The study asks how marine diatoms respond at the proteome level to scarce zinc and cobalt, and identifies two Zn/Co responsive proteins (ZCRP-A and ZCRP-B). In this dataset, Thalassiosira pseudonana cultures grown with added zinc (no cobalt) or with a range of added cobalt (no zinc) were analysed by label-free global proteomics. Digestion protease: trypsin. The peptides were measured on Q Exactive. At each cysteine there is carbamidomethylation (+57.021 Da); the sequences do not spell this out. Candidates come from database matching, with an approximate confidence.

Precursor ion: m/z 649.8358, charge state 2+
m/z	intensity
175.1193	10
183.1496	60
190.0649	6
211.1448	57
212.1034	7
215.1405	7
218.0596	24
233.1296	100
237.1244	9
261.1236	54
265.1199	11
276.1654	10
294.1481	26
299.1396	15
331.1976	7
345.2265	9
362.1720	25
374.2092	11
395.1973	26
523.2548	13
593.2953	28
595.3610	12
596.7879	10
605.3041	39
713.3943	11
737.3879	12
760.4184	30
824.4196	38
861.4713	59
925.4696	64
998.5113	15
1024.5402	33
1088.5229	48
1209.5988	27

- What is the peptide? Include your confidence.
  1. LPYTSTLQTM[Oxidation]K | 0.99

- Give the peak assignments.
  * 183.1496 = a2
* 211.1448 = b2
* 215.1405 = internal TL
* 233.1296 = internal PY-CO
* 237.1244 = internal YT-CO
* 261.1236 = internal PY
* 265.1199 = internal YT
* 294.1481 = y2
* 331.1976 = y3-CH4SO
* 362.1720 = internal PYT
* 374.2092 = b3
* 395.1973 = y3
* 523.2548 = y4
* 593.2953 = y10++
* 737.3879 = y6
* 760.4184 = y7-CH4SO
* 824.4196 = y7
* 861.4713 = y8-CH4SO
* 925.4696 = y8
* 1088.5229 = y9

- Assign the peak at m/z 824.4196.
  m/z 824.4196 is y7: the last 7 residues (STLQTMK), charge 1+.

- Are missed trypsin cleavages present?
  No, none.